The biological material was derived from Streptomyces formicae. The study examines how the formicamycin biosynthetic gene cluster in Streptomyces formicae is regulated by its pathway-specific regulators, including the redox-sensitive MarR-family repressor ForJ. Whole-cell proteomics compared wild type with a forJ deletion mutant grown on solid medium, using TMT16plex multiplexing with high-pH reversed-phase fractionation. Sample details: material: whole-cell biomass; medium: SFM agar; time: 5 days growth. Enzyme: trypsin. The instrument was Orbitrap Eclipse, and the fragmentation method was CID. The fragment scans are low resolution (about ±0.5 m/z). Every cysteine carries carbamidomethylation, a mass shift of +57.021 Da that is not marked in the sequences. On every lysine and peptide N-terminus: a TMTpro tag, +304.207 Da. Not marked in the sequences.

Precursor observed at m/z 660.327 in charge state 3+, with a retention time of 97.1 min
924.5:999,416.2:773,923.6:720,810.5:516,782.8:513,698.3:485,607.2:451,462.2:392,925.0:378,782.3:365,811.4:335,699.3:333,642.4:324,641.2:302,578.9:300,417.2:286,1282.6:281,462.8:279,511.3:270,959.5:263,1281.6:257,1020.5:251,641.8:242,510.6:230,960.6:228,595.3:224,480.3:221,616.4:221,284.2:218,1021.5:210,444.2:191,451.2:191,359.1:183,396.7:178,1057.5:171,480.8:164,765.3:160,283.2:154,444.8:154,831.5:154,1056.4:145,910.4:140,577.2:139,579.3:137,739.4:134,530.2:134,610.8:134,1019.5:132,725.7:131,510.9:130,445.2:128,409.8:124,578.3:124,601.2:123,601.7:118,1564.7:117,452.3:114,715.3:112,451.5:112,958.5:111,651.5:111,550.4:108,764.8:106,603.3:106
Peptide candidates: {"FWTAIN(+0.98)DQPANPWN": "moderate, 70%", "FWTAINDQ(+0.98)PANPWN": "very low, 20%"}
The doubt is over which residue is modified.
From protein: Flagellar hook-length control protein FliK (KY5_7610, A0A291QM47)
Position in protein: 165-178
Measured neutral mass: 1977.959 Da
Assignments under the best match: 416.2 is y3 | 417.2 is y3 isotope | 462.2 is b5²⁺ or y8-H2O²⁺ | 530.2 is y4 | 577.2 is b7²⁺ | 601.2 is y5 | 641.2 is b8²⁺ | 698.3 is y6 | 725.7 is b10²⁺ | 739.4 is b3 | 782.8 is b11²⁺ | 810.5 is b4 | 811.4 is b4 isotope | 923.6 is b5 | 1020.5 is b6-H2O | 1056.4 is y9 | 1281.6 is b8